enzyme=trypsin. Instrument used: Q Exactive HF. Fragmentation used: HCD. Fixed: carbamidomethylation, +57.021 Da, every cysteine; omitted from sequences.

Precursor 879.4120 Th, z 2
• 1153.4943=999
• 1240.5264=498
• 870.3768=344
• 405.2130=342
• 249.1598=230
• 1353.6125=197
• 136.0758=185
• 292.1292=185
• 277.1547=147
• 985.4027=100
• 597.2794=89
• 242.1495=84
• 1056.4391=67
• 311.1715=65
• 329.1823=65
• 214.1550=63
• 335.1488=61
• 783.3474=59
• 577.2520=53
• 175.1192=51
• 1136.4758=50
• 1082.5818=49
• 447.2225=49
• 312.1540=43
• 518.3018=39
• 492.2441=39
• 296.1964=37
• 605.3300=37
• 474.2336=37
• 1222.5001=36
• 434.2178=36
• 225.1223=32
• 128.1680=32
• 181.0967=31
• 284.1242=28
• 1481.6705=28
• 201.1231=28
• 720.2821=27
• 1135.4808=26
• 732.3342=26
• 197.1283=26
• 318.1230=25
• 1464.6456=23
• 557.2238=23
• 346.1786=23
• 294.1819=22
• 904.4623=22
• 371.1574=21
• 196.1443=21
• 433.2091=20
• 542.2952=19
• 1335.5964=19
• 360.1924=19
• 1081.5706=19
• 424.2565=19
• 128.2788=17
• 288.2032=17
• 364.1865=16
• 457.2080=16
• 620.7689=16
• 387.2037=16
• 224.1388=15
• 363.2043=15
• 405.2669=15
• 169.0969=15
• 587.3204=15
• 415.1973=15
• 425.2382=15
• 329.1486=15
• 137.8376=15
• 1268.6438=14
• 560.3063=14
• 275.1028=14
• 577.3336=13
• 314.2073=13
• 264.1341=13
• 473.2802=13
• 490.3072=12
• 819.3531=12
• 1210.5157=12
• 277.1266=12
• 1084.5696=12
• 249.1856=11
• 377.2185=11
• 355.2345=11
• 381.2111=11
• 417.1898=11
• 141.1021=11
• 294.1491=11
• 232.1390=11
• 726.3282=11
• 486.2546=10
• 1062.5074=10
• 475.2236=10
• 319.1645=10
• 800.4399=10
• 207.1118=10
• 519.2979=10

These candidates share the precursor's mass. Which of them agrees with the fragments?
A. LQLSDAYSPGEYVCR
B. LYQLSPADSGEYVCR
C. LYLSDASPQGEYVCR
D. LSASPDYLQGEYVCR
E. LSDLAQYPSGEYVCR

B; LYQLSPADSGEYVCR. Count of matched b and y ions: 8 for A, 19 for B, 8 for C, 7 for D and 8 for E.

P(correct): 99%
Ion assignments:
| m/z | ion |
|---|---|
| 136.0758 | immonium Y |
| 141.1021 | internal PA-CO |
| 169.0969 | internal PA |
| 175.1192 | y1 |
| 201.1231 | internal LS |
| 214.1550 | internal QL-CO |
| 242.1495 | internal QL |
| 249.1598 | a2 |
| 264.1341 | internal YQ-CO |
| 277.1547 | b2 |
| 284.1242 | internal PAD |
| 292.1292 | internal YQ |
| 311.1715 | internal QLS-H2O |
| 318.1230 | y2-NH3 |
| 329.1823 | internal QLS |
| 335.1488 | y2 |
| 371.1574 | internal SPAD |
| 377.2185 | a3 |
| 387.2037 | b3-H2O |
| 405.2130 | b3 |
| 417.1898 | y3-NH3 |
| 434.2178 | y3 |
| 492.2441 | internal YQLS |
| 518.3018 | b4 |
| 557.2238 | internal PADSGE |
| 577.2520 | y10^2 |
| 577.3336 | a5 |
| 587.3204 | b5-H2O |
| 597.2794 | y4 |
| 605.3300 | b5 |
| 620.7689 | y11^2 |
| 726.3282 | y5 |
| 732.3342 | y13-H2O^2 |
| 783.3474 | y6 |
| 870.3768 | y7 |
| 985.4027 | y8 |
| 1056.4391 | y9 |
| 1135.4808 | y10-H2O |
| 1136.4758 | y10-NH3 |
| 1153.4943 | y10 |
| 1240.5264 | y11 |
| 1335.5964 | y12-H2O |
| 1353.6125 | y12 |
| 1464.6456 | y13-NH3 |
| 1481.6705 | y13 |